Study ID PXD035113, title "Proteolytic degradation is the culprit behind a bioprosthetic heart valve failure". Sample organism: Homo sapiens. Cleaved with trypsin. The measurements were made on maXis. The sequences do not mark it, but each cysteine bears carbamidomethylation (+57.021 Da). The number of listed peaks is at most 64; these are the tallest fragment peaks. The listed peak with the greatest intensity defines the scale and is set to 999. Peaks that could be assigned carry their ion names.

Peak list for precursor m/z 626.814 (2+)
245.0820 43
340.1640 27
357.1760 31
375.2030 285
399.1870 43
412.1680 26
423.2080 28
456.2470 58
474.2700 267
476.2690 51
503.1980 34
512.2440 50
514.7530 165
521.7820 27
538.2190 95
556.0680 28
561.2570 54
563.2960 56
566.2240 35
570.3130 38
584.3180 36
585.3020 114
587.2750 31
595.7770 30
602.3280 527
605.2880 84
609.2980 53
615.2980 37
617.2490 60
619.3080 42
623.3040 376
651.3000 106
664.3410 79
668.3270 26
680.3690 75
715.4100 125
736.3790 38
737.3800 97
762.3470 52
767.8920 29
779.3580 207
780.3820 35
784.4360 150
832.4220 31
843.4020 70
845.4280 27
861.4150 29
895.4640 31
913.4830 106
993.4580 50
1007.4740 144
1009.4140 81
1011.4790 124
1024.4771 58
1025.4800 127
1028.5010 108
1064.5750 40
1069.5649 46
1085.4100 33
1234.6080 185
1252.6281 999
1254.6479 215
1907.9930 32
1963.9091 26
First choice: none found